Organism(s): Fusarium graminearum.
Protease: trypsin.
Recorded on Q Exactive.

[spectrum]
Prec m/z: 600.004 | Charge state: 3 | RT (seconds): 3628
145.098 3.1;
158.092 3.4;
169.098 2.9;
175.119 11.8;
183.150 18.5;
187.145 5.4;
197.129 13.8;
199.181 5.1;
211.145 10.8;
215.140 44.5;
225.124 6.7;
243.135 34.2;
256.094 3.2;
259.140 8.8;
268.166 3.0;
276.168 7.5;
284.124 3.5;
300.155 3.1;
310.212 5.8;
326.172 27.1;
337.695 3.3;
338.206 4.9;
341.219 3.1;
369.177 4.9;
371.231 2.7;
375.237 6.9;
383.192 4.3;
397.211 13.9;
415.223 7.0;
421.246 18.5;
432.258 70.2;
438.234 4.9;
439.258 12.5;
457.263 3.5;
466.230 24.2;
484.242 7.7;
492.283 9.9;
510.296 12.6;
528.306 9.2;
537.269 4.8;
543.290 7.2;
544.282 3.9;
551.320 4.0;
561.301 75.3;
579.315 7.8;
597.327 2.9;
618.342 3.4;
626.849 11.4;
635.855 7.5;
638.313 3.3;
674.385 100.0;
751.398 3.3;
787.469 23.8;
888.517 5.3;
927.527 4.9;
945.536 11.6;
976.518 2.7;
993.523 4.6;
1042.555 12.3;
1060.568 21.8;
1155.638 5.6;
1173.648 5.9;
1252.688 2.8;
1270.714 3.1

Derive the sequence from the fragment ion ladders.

The 3+ precursor ion, m/z 600.004, has neutral mass 1796.990 Da.

y ions: C-terminus first, starting mass water plus a proton (19.018):
y1 175.119: +156.101 = R
y2 276.168: +101.049 = T
y3 375.237: +99.069 = V
y4 432.258: +57.021 = G
y5 561.301: +129.043 = E
y6 674.385: +113.084 = L/I
y7 787.469: +113.084 = L/I
y8 888.517: +101.048 = T
y9 945.536: +57.019 = G
y10 1060.568: +115.032 = D
y11 1173.648: +113.080 = L/I
y12 1270.714: +97.066 = P
End of the y ladder to MH+: 527.28 = a gap of unknown composition

The b ladder begins at 1.007 (a proton) and is read from the N-terminus:
b2 243.135: +242.128 = tentatively E + L/I, or K + N, order unknown
b4 457.263: +214.128 = tentatively L/I + T, order unknown
b5 528.306: +71.043 = A

That gives <242.128><214.128>APLDGTLLEGVTR; these steps do not settle the rest. Read L as L or I.

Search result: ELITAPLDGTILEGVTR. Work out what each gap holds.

242.128 = EL (calculated 242.127)
214.128 = IT (calculated 214.132)
Whole peptide: calculated 1796.988 Da, measured 1796.990.

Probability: 0.99
Fragment assignments: {"y1-NH3": 158.092, "int(AP)": 169.098, "y1": 175.119, "int(PL-CO)": 183.150, "int(PL)": 211.145, "a2": 215.140, "b2-H2O": 225.124, "b2": 243.135, "y2-NH3": 259.140, "y2": 276.168, "int(LEG)": 300.155, "int(PLD)": 326.172, "y6 2+": 337.695, "b3-H2O": 338.206, "y3": 375.237, "int(PLDG)": 383.192, "int(APLD)": 397.211, "y4": 432.258, "b4-H2O": 439.258, "b4": 457.263, "int(PLDGT)": 484.242, "b5-H2O": 510.296, "b5": 528.306, "y5-H2O": 543.290, "y5": 561.301, "int(PLDGTI)": 597.327, "y12-H2O 2+": 626.849, "y12 2+": 635.855, "y6": 674.385, "y7": 787.469, "y8": 888.517, "y9-H2O": 927.527, "y9": 945.536, "b10-H2O": 993.523, "y10-H2O": 1042.555, "y10": 1060.568, "y11-H2O": 1155.638, "y11": 1173.648, "y12-H2O": 1252.688, "y12": 1270.714}